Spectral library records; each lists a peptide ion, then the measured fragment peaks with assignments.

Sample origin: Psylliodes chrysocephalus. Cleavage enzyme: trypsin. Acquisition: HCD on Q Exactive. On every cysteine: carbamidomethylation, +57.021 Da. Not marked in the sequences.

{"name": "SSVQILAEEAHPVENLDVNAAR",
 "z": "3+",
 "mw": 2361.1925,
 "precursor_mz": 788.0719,
 "peaks": [[172.072, 7], [175.072, 10, "b2"], [175.119, 15, "y1"], [185.129, 7, "int LA"], [185.165, 9], [201.124, 6], [213.160, 6], [214.155, 8, "int QI-CO"], [228.134, 35, "int VQ"], [242.151, 8, "int QI"], [256.129, 39, "b3-H2O"], [259.103, 6], [272.172, 33], [274.141, 12, "b3"], [291.166, 11], [315.168, 11, "int SVQ"], [342.142, 6], [384.188, 6, "b4-H2O"], [401.215, 6], [402.198, 30, "b4"], [497.273, 11, "b5-H2O"], [498.261, 6, "b5-NH3"], [510.227, 7], [515.285, 19, "b5"], [529.292, 8], [530.304, 21, "y5"], [538.222, 13], [599.317, 8, "y11²⁺"], [601.331, 16], [622.322, 10], [623.321, 12], [628.343, 27], [645.334, 9, "y6"], [651.309, 18], [658.843, 8, "y12-H2O²⁺"], [667.843, 18, "y12²⁺"], [691.025, 10], [703.366, 9, "y13²⁺"], [714.418, 10], [764.393, 7], [767.883, 11, "y14²⁺"], [769.409, 9], [791.405, 10], [801.445, 44], [823.406, 7, "y15-H2O²⁺"], [832.406, 23, "y15²⁺"], [867.925, 67, "y16²⁺"], [872.459, 8, "y8"], [900.511, 14], [906.469, 6], [907.453, 8], [915.958, 7, "y17-NH3²⁺"], [924.467, 100, "y17²⁺"], [981.009, 57, "y18²⁺"], [1001.505, 11, "y9"], [1014.560, 40], [1036.524, 21, "y19-NH3²⁺"], [1045.035, 25, "y19²⁺"], [1100.577, 8, "y10"], [1127.639, 13], [1131.545, 9], [1197.621, 98, "y11"], [1214.675, 14], [1334.684, 11, "y12"]]}
P(correct): 0.99